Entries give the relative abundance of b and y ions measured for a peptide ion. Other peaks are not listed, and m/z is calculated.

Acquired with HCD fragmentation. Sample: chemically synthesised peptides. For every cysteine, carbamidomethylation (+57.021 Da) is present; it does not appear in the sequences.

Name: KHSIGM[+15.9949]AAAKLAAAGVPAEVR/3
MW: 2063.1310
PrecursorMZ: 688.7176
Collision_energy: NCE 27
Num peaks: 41
175.119 10 y(1)
266.161 23 b(2)
274.187 24 y(2)
286.164 6 y(5)++
353.193 5 b(3)
371.189 2 b(7)++
406.708 5 b(8)++
442.226 5 b(9)++
466.277 7 b(4)
474.267 5 y(4)
506.274 23 b(10)++
523.299 1 b(5)
527.306 2 y(11)++
562.816 39 b(11)++
571.320 100 y(5)
591.354 10 y(12)++
598.334 46 b(12)++
626.872 2 y(13)++
633.853 43 b(13)++
662.391 5 y(14)++
669.372 52 b(14)++
670.388 18 y(6)
697.882 18 b(15)++
727.410 94 y(7)
741.371 5 b(7)
747.417 44 b(16)++
771.427 1 y(16)++
798.447 65 y(8)
799.938 10 y(17)++
812.408 11 b(8)
856.480 7 y(18)++
869.484 63 y(9)
883.445 27 b(9)
895.983 7 b(19)++
899.996 43 y(19)++
940.521 67 y(10)
968.525 11 y(20)++
1011.540 6 b(10)
1053.605 23 y(11)
1181.700 2 y(12)
1252.737 2 y(13)

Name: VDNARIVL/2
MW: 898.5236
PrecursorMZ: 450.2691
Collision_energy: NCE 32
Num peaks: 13
132.102 16 y(1)
215.103 20 b(2)
231.170 4 y(2)
278.646 10 b(5)++
329.146 2 b(3)
335.188 2 b(6)++
500.355 8 y(4)
556.284 33 b(5)
571.393 16 y(5)
669.368 40 b(6)
685.436 85 y(6)
768.436 14 b(7)
800.462 100 y(7)

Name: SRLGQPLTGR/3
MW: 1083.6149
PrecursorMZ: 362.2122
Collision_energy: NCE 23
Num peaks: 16
167.098 2 y(3)++
175.119 5 y(1)
232.140 9 y(2)
244.140 5 b(2)
271.656 15 b(5)++
272.166 75 y(5)++
320.182 38 b(6)++
333.188 100 y(3)
357.224 3 b(3)
376.724 5 b(7)++
414.246 20 b(4)
427.248 2 b(8)++
446.272 24 y(4)
542.305 96 b(5)
543.325 86 y(5)
752.441 1 b(7)

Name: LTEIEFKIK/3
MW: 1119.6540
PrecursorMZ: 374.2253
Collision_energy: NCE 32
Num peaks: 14
147.113 46 y(1)
215.139 100 b(2)
260.197 50 y(2)
268.184 7 y(4)++
332.705 1 y(5)++
344.182 12 b(3)
388.292 42 y(3)
389.247 28 y(6)++
453.768 1 y(7)++
504.292 3 y(8)++
535.360 74 y(4)
664.403 79 y(5)
777.487 62 y(6)
906.529 7 y(7)

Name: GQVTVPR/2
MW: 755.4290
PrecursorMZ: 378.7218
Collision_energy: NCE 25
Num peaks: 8
175.119 3 y(1)
186.087 71 b(2)
272.172 22 y(2)
285.156 7 b(3)
286.182 2 y(5)++
371.240 14 y(3)
472.288 91 y(4)
571.356 100 y(5)

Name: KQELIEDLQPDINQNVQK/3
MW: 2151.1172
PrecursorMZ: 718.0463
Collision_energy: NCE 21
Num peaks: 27
147.113 3 y(1)
275.171 3 y(2)
374.240 1 y(3)
386.203 1 b(3)
428.724 9 b(7)++
485.266 14 b(8)++
488.283 3 y(4)
499.287 4 b(4)
528.278 100 y(9)++
549.295 17 b(9)++
592.307 6 y(10)++
612.372 13 b(5)
616.341 2 y(5)
655.335 1 b(11)++
711.877 2 b(12)++
730.384 9 y(6)
741.414 6 b(6)
770.884 1 y(13)++
843.468 3 y(7)
856.441 24 b(7)
939.484 2 b(16)++
958.495 2 y(8)
969.525 13 b(8)
1003.513 1 b(17)++
1055.548 64 y(9)
1097.584 30 b(9)
1183.607 1 y(10)